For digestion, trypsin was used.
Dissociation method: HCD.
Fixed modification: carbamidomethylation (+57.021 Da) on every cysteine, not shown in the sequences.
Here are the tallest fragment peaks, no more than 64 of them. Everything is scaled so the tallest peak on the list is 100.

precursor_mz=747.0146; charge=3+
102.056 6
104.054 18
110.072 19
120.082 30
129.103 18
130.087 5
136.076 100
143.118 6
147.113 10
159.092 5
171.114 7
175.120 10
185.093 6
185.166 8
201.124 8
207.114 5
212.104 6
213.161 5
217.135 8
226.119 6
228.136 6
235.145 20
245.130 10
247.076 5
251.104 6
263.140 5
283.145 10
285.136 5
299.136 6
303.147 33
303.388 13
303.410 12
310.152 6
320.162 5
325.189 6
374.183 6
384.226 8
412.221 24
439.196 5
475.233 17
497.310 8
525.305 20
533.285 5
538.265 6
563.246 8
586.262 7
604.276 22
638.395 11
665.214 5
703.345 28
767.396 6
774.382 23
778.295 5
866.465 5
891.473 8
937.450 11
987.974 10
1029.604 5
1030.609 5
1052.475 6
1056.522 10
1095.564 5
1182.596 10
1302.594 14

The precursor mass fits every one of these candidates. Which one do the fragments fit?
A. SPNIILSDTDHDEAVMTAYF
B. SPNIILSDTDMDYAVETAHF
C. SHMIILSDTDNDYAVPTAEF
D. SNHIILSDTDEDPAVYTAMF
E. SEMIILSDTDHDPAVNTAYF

Pick B, SPNIILSDTDMDYAVETAHF.

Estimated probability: 0.99
Peak identities:
E immonium 102.056
M immonium 104.054
H immonium 110.072
F immonium 120.082
Y immonium 136.076
int(AV-28) 143.118
int(AV) 171.114
b2 185.093
int(LS) 201.124
int(PN) 212.104
int(NI) 228.136
int(DM) 247.076
y2-18 285.136
b3 299.136
y2 303.147
int(TAH) 310.152
int(PNI) 325.189
y3 374.183
a4 384.226
b4 412.221
int(ETAH) 439.196
y4 475.233
a5 497.310
b5 525.305
y5-18 586.262
y5 604.276
b6 638.395
y6 703.345
y7 774.382
y8 937.450
y9 1052.475
b10 1056.522
b12 1302.594